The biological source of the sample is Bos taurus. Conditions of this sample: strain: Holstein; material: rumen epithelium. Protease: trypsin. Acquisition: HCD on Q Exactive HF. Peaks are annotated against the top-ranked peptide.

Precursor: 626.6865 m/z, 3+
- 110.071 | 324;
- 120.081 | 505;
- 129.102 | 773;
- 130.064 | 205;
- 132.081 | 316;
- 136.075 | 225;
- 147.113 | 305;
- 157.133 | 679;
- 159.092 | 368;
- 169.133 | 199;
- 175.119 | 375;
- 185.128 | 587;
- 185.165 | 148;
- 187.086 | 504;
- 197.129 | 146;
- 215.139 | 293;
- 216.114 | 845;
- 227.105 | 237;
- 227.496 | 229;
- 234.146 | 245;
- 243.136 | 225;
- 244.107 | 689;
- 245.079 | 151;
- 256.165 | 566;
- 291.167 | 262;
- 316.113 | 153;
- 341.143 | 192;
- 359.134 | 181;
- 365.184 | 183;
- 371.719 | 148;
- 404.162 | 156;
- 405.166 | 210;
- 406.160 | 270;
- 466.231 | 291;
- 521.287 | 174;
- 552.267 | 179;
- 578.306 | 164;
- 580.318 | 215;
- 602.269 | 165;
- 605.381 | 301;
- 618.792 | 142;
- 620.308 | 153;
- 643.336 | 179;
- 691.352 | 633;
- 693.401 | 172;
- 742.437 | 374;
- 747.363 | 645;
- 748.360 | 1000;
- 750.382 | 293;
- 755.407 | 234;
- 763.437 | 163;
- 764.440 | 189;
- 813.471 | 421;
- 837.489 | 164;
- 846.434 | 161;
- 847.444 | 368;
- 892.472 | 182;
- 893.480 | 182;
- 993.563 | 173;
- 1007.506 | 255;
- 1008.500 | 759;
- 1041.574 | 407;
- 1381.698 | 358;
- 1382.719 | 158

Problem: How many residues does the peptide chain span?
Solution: A total of 17 residues.

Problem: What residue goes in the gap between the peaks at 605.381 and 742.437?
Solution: With a residue mass of 137.059, histidine (H) matches the gap of 137.056.

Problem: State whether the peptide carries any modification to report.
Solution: No, none to report.

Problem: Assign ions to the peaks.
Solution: y1 = 175.12, y5 = 605.38, y6 = 742.44, y6^2+ = 371.72, y7 = 813.47, y9 = 1041.57, y9^2+ = 521.29, y10^2+ = 578.31, y12 = 1381.70, y12^2+ = 691.35, y13^2+ = 755.41, b2 = 185.13, b3 = 256.17, b8 = 837.49, a2 = 157.13, internal PEN = 341.14, Imm-H = 110.07, Imm-F = 120.08

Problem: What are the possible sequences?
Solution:
* AIALKPENPMAHFLLGR | secure, 99%

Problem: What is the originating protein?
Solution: Regulator of microtubule dynamics protein 3 (RMDN3, Q1JQC5), residues 356 to 372.

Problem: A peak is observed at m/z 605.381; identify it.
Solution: m/z 605.381 corresponds to y5, i.e. the last 5 residues (FLLGR), charge 1+.